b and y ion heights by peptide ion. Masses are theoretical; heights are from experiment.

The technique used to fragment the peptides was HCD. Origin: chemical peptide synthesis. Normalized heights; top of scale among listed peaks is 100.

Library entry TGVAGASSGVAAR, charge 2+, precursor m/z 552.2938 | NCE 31
BEGIN PEAKS
#1 159.0764 [21] = b(2)
#2 175.1190 [5] = y(1)
#3 246.1561 [2] = y(2)
#4 258.1448 [45] = b(3)
#5 317.1932 [5] = y(3)
#6 329.1819 [8] = b(4)
#7 386.2034 [3] = b(5)
#8 416.2616 [2] = y(4)
#9 423.7250 [3] = y(10)++
#10 457.2405 [3] = b(6)
#11 473.2831 [15] = y(5)
#12 560.3151 [23] = y(6)
#13 647.3471 [49] = y(7)
#14 718.3842 [20] = y(8)
#15 775.4057 [98] = y(9)
#16 846.4428 [100] = y(10)
#17 945.5112 [3] = y(11)
#18 1002.5327 [2] = y(12)
END PEAKS

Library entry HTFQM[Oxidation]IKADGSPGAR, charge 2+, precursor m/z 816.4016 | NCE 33
BEGIN PEAKS
#1 175.1190 [30] = y(1)
#2 239.1139 [87] = b(2)
#3 386.1823 [11] = b(3)
#4 400.2303 [29] = y(4)
#5 487.2623 [6] = y(5)
#6 514.2408 [16] = b(4)
#7 544.2838 [100] = y(6)
#8 559.7848 [4] = y(11)++
#9 659.3107 [20] = y(7)
#10 661.2762 [12] = b(5)
#11 693.8271 [2] = b(13)++
#12 697.3483 [13] = y(13)++
#13 730.3478 [50] = y(8)
#14 747.8721 [12] = y(14)++
#15 774.3604 [6] = b(6)
#16 858.4428 [54] = y(9)
#17 971.5269 [29] = y(10)
#18 1088.5193 [5] = b(9)
#19 1118.5623 [7] = y(11)
#20 1246.6208 [4] = y(12)
#21 1393.6892 [13] = y(13)
END PEAKS

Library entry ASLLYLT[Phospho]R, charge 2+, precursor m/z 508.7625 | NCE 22
BEGIN PEAKS
#1 159.0764 [13] = b(2)
#2 175.1190 [5] = y(1)
#3 272.1605 [26] = b(3)
#4 356.1330 [4] = y(2)
#5 373.1859 [3] = y(5)++
#6 385.2445 [26] = b(4)
#7 429.7279 [29] = y(6)++
#8 469.2170 [20] = y(3)
#9 473.2439 [9] = y(7)++
#10 548.3079 [7] = b(5)
#11 632.2803 [100] = y(4)
#12 661.3920 [2] = b(6)
#13 745.3644 [70] = y(5)
#14 858.4485 [18] = y(6)
#15 945.4805 [2] = y(7)
END PEAKS

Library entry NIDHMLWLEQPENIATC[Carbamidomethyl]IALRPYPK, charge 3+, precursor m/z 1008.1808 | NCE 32
BEGIN PEAKS
#1 147.1128 [10] = y(1)
#2 228.1343 [15] = b(2)
#3 244.1656 [54] = y(2)
#4 480.2201 [57] = b(4)
#5 504.2816 [21] = y(4)
#6 512.2577 [10] = b(8)++
#7 611.2606 [61] = b(5)
#8 640.8082 [8] = b(10)++
#9 645.3553 [13] = y(11)++
#10 660.3828 [25] = y(5)
#11 701.8974 [8] = y(12)++
#12 724.3447 [73] = b(6)
#13 773.4669 [15] = y(6)
#14 844.5040 [47] = y(7)
#15 867.4194 [18] = b(14)++
#16 871.9666 [46] = y(15)++
#17 910.4240 [64] = b(7)
#18 957.5880 [34] = y(8)
#19 1023.5081 [51] = b(8)
#20 1057.0592 [12] = y(18)++
#21 1117.6187 [40] = y(9)
#22 1150.0988 [13] = y(19)++
#23 1152.5507 [47] = b(9)
#24 1206.6409 [12] = y(20)++
#25 1218.6664 [69] = y(10)
#26 1280.6093 [67] = b(10)
#27 1289.7035 [100] = y(11)
#28 1402.7875 [15] = y(12)
#29 1516.8304 [13] = y(13)
#30 1645.8730 [7] = y(14)
#31 1742.9258 [35] = y(15)
END PEAKS

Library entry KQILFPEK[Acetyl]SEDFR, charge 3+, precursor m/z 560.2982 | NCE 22
BEGIN PEAKS
#1 175.1190 [1] = y(1)
#2 322.1874 [12] = y(2)
#3 327.1481 [6] = y(5)++
#4 364.2287 [5] = b(6)++
#5 370.2449 [6] = b(3)
#6 412.2009 [14] = y(6)++
#7 428.7500 [3] = b(7)++
#8 437.2143 [7] = y(3)
#9 483.3289 [20] = b(4)
#10 513.8027 [20] = b(8)++
#11 525.2485 [100] = y(8)++
#12 557.3188 [6] = b(9)++
#13 566.2569 [16] = y(4)
#14 598.7828 [29] = y(9)++
#15 630.3973 [85] = b(5)
#16 653.2889 [62] = y(5)
#17 655.3248 [1] = y(10)++
#18 823.3945 [25] = y(6)
#19 856.4927 [12] = b(7)
#20 952.4371 [6] = y(7)
#21 1026.5983 [3] = b(8)
#22 1049.4899 [7] = y(8)
END PEAKS

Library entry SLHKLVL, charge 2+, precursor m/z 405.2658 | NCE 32
BEGIN PEAKS
#1 132.1019 [100] = y(1)
#2 201.1234 [26] = b(2)
#3 231.1703 [20] = y(2)
#4 305.2078 [50] = y(5)++
#5 338.1823 [48] = b(3)
#6 361.7498 [7] = y(6)++
#7 466.2773 [49] = b(4)
#8 472.3493 [16] = y(4)
#9 579.3613 [72] = b(5)
#10 609.4083 [40] = y(5)
#11 678.4297 [16] = b(6)
END PEAKS

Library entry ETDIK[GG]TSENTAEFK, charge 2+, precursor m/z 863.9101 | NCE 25
BEGIN PEAKS
#1 147.1128 [5] = y(1)
#2 231.0975 [2] = b(2)
#3 294.1812 [21] = y(2)
#4 346.1245 [25] = b(3)
#5 423.2238 [8] = y(3)
#6 459.2086 [11] = b(4)
#7 494.2609 [6] = y(4)
#8 595.3086 [6] = y(5)
#9 617.2833 [1] = b(10)++
#10 634.8095 [29] = y(10)++
#11 691.3515 [28] = y(11)++
#12 701.3464 [20] = b(5)
#13 709.3515 [11] = y(6)
#14 748.8650 [20] = y(12)++
#15 799.3889 [6] = y(13)++
#16 802.3941 [6] = b(6)
#17 838.3941 [11] = y(7)
#18 889.4261 [2] = b(7)
#19 925.4261 [43] = y(8)
#20 1018.4688 [2] = b(8)
#21 1026.4739 [100] = y(9)
#22 1233.5593 [2] = b(10)
#23 1268.6117 [55] = y(10)
#24 1304.5964 [3] = b(11)
#25 1381.6958 [3] = y(11)
#26 1433.6390 [6] = b(12)
#27 1496.7228 [3] = y(12)
#28 1580.7075 [2] = b(13)
END PEAKS

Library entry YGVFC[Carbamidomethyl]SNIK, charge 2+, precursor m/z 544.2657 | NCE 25
BEGIN PEAKS
#1 147.1128 [4] = y(1)
#2 221.0921 [43] = b(2)
#3 260.1969 [2] = y(2)
#4 320.1605 [23] = b(3)
#5 374.2398 [2] = y(3)
#6 384.6891 [7] = y(6)++
#7 434.2233 [12] = y(7)++
#8 461.2718 [10] = y(4)
#9 467.2289 [2] = b(4)
#10 621.3025 [36] = y(5)
#11 768.3709 [100] = y(6)
#12 867.4393 [24] = y(7)
#13 924.4608 [40] = y(8)
#14 941.4186 [2] = b(8)
END PEAKS

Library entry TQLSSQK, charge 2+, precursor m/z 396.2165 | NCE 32
BEGIN PEAKS
#1 147.1128 [25] = y(1)
#2 225.1214 [4] = y(4)++
#3 230.1135 [66] = b(2)
#4 275.1714 [15] = y(2)
#5 343.1976 [4] = b(3)
#6 362.2034 [37] = y(3)
#7 449.2354 [65] = y(4)
#8 562.3195 [100] = y(5)
#9 690.3781 [6] = y(6)
END PEAKS

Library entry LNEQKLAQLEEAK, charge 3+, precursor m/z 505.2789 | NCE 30
BEGIN PEAKS
#1 147.1128 [25] = y(1)
#2 218.1499 [44] = y(2)
#3 228.1343 [2] = b(2)
#4 295.1632 [4] = y(5)++
#5 307.1689 [9] = b(5)++
#6 347.1925 [21] = y(3)
#7 357.1768 [6] = b(3)
#8 359.1925 [5] = y(6)++
#9 363.7109 [4] = b(6)++
#10 394.7111 [3] = y(7)++
#11 399.2294 [8] = b(7)++
#12 463.2587 [6] = b(8)++
#13 476.2351 [49] = y(4)
#14 515.3006 [2] = y(9)++
#15 589.3192 [100] = y(5)
#16 613.3304 [24] = b(5)
#17 643.8512 [6] = y(11)++
#18 684.3619 [14] = b(12)++
#19 700.8726 [12] = y(12)++
#20 717.3777 [69] = y(6)
#21 726.4145 [25] = b(6)
#22 788.4149 [74] = y(7)
#23 797.4516 [13] = b(7)
#24 901.4989 [25] = y(8)
#25 925.5101 [8] = b(8)
END PEAKS

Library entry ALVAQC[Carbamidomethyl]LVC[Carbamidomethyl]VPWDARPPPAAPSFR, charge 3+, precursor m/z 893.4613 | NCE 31
BEGIN PEAKS
#1 175.1190 [15] = y(1)
#2 185.1284 [56] = b(2)
#3 284.1969 [41] = b(3)
#4 322.1874 [2] = y(2)
#5 355.2340 [14] = b(4)
#6 470.2560 [4] = y(9)++
#7 483.2926 [3] = b(5)
#8 506.2722 [5] = y(4)
#9 548.3065 [4] = y(10)++
#10 577.3093 [4] = y(5)
#11 583.8251 [100] = y(11)++
#12 641.3386 [6] = y(12)++
#13 643.3232 [6] = b(6)
#14 734.3782 [3] = y(13)++
#15 745.3992 [3] = y(7)
#16 756.4073 [5] = b(7)
#17 782.9046 [88] = y(14)++
#18 832.4388 [22] = y(15)++
#19 842.4519 [2] = y(8)
#20 855.4757 [3] = b(8)
#21 912.4541 [97] = y(16)++
#22 939.5047 [41] = y(9)
#23 961.9883 [76] = y(17)++
#24 1018.5304 [51] = y(18)++
#25 1098.5457 [77] = y(19)++
#26 1162.5750 [30] = y(20)++
#27 1166.6429 [12] = y(11)
#28 1198.0935 [41] = y(21)++
#29 1247.6277 [7] = y(22)++
END PEAKS

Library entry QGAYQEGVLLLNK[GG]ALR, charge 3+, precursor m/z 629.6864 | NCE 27
BEGIN PEAKS
#1 175.1190 [23] = y(1)
#2 186.0873 [8] = b(2)
#3 257.1244 [8] = b(3)
#4 288.2030 [13] = y(2)
#5 358.2141 [13] = y(5)++
#6 359.2401 [23] = y(3)
#7 414.7561 [30] = y(6)++
#8 420.1878 [12] = b(4)
#9 471.2982 [23] = y(7)++
#10 527.8402 [35] = y(8)++
#11 577.3744 [3] = y(9)++
#12 601.3780 [20] = y(4)
#13 605.8851 [19] = y(10)++
#14 670.4064 [39] = y(11)++
#15 715.4210 [96] = y(5)
#16 734.3104 [17] = b(7)
#17 734.4357 [27] = y(12)++
#18 815.9674 [17] = y(13)++
#19 828.5050 [100] = y(6)
#20 833.3788 [38] = b(8)
#21 851.4860 [7] = y(14)++
#22 879.9967 [8] = y(15)++
#23 941.5891 [59] = y(7)
#24 946.4629 [33] = b(9)
#25 1054.6731 [36] = y(8)
#26 1059.5470 [15] = b(10)
#27 1210.7631 [4] = y(10)
END PEAKS

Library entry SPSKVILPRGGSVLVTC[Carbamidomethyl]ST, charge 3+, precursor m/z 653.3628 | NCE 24
BEGIN PEAKS
#1 120.0655 [16] = y(1)
#2 185.0921 [6] = b(2)
#3 207.0975 [27] = y(2)
#4 272.1241 [1] = b(3)
#5 367.1282 [17] = y(3)
#6 400.2191 [5] = b(4)
#7 468.1759 [18] = y(4)
#8 499.2875 [8] = b(5)
#9 567.2443 [3] = y(5)
#10 590.3458 [2] = b(12)++
#11 612.3715 [4] = b(6)
#12 639.8801 [30] = b(13)++
#13 680.3284 [2] = y(6)
#14 696.4221 [87] = b(14)++
#15 725.4556 [7] = b(7)
#16 745.9563 [100] = b(15)++
#17 796.4802 [49] = b(16)++
#18 876.4955 [30] = b(17)++
#19 920.0115 [10] = b(18)++
#20 1278.7528 [1] = b(13)
#21 1391.8369 [1] = b(14)
END PEAKS